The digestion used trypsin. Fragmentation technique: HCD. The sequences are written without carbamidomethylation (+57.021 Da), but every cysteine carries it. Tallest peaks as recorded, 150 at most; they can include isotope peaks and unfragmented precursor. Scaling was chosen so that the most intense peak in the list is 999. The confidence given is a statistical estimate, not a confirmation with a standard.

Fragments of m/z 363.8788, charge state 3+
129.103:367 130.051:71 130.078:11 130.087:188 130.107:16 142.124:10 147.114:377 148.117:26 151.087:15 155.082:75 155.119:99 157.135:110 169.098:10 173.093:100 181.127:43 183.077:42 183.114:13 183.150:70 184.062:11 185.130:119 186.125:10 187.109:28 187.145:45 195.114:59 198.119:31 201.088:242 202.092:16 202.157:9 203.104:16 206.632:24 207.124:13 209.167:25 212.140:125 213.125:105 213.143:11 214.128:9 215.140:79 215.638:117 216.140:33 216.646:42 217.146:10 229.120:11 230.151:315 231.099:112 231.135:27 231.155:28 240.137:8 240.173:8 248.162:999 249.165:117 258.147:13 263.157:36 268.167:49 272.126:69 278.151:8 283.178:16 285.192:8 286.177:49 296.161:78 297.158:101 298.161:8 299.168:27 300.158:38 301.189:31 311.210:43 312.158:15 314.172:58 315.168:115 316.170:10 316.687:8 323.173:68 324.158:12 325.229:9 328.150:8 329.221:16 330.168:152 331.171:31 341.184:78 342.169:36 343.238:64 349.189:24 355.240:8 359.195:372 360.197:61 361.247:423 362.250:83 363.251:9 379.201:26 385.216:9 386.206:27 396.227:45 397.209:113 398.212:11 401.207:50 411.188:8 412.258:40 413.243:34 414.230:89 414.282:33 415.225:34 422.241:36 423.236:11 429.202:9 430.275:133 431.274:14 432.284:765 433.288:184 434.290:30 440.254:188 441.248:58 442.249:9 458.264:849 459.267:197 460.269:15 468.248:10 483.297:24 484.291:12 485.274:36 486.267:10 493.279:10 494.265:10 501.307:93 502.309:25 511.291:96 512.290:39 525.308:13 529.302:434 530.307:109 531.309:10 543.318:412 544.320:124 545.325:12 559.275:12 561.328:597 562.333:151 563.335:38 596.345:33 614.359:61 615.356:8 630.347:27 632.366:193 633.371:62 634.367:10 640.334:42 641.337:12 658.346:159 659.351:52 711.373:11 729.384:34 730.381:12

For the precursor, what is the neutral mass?
Mass (neutral) 1088.615 Da, computed as (m/z − 1.00728) × 3.

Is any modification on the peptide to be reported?
No, there is none to report.

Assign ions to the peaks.
147.114 [y1 +K], 248.162 [y2 +T], 361.247 [y3 +L], 181.127 [y3++], 432.284 [y4 +A], 216.646 [y4++], 561.328 [y5 +E], 632.366 [y6 +A], 316.687 [y6++], 230.151 [b2 +KT], 359.195 [b3 +E], 458.264 [b4 +V], 529.302 [b5 +A], 658.346 [b6 +E], 729.384 [b7 +A], 129.103 [y1-H2O], 130.087 [y1-NH3], 231.135 [y2-NH3], 343.238 [y3-H2O], 543.318 [y5-H2O], 614.359 [y6-H2O], 212.140 [b2-H2O], 213.125 [b2-NH3], 341.184 [b3-H2O], 342.169 [b3-NH3], 440.254 [b4-H2O], 511.291 [b5-H2O], 640.334 [b6-H2O], 711.373 [b7-H2O], 202.157 [a2], 501.307 [a5], 630.347 [a6], 157.135 [internal-AL-CO], 173.093 [internal-AE-CO], 183.077 [internal-AE-H2O], 185.130 [internal-AL], 187.145 [internal-LT-CO], 201.088 [internal-AE], 203.104 [internal-TE-CO], 215.140 [internal-LT], 229.120 [internal-EV], 231.099 [internal-TE], 268.167 [internal-ALT-H2O], 272.126 [internal-AEA], 286.177 [internal-ALT], 296.161 [internal-EAL-H2O], 300.158 [internal-EVA], 312.158 [internal-TEV-H2O], 314.172 [internal-EAL], 330.168 [internal-TEV], 401.207 [internal-TEVA], 415.225 [internal-EALT], 429.202 [internal-EVAE], 148.117 [y1 isotope], 202.092 [internal-AE isotope], 213.143 [b2-H2O isotope], 214.128 [b2-NH3 isotope], 217.146 [y4++ isotope], 231.155 [b2 isotope], 249.165 [y2 isotope], 331.171 [internal-TEV isotope], 360.197 [b3 isotope], 362.250 [y3 isotope], 363.251 [y3 2nd isotope], 433.288 [y4 isotope], 434.290 [y4 2nd isotope], 459.267 [b4 isotope], 460.269 [b4 2nd isotope], 502.309 [a5 isotope], 512.290 [b5-H2O isotope], 530.307 [b5 isotope], 531.309 [b5 2nd isotope], 544.320 [y5-H2O isotope], 545.325 [y5-H2O 2nd isotope], 562.333 [y5 isotope], 563.335 [y5 2nd isotope], 633.371 [y6 isotope], 641.337 [b6-H2O isotope], 659.351 [b6 isotope], 730.381 [b7 isotope]

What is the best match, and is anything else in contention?
KTEVAEALTK - 99%

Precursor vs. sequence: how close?
Referenced to the computed m/z of 363.8765, the error is +6.3 ppm.

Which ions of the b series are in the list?
b2, b3, b4, b5, b6 and b7.

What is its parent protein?
Putative ciliary rootlet coiled-coil protein-like 1 protein (CROCCP2, Q86T23), residues 6 to 15.